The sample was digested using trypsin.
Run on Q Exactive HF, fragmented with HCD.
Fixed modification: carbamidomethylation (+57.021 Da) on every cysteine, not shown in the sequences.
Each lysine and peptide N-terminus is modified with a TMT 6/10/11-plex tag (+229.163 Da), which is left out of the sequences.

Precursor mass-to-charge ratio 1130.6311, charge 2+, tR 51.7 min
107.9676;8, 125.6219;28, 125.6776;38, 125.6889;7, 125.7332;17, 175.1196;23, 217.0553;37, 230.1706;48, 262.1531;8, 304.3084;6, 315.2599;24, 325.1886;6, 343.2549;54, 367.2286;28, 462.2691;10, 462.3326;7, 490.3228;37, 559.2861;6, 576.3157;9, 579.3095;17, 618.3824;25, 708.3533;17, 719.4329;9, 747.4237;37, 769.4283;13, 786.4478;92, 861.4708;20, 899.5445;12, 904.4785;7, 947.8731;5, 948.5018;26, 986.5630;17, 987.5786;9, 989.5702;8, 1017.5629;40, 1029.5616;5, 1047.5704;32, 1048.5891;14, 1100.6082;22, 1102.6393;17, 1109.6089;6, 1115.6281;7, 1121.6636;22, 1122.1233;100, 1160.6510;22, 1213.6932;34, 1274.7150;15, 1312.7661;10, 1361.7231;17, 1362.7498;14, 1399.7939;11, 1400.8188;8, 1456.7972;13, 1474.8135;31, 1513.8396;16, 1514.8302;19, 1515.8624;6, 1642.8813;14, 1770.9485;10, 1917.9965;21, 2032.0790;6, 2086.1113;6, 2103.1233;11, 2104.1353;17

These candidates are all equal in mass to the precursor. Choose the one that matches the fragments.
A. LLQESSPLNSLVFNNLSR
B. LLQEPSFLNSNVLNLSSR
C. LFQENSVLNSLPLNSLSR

Answer: C, LFQENSVLNSLPLNSLSR. Ion matches (b and y): 5 for A, 7 for B and 25 for C.

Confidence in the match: very high, 99%
Interpreted peaks:
1122.12: parent-NH3++
786.45: y7
343.25: b1
230.17: whole tag
490.32: b2
747.42: b4
1213.69: y11
1047.57: b7
1474.81: b11
948.50: b6
618.38: b3
315.26: a1
175.12: y1
1160.65: b8
1100.61: y10
1918.00: y17
861.47: b5
1514.83: y14 iso1
1361.72: b10
986.56: y9
1513.84: y14
1642.88: y15
1456.80: b11-H2O
769.43: y7-NH3
899.54: y8
1399.79: y13
1312.77: y12
1770.95: y16
462.27: y4
719.43: a4
576.32: y5
262.15: y2
462.33: a2
325.19: internal PLN
559.29: y5-NH3
1029.56: b7-H2O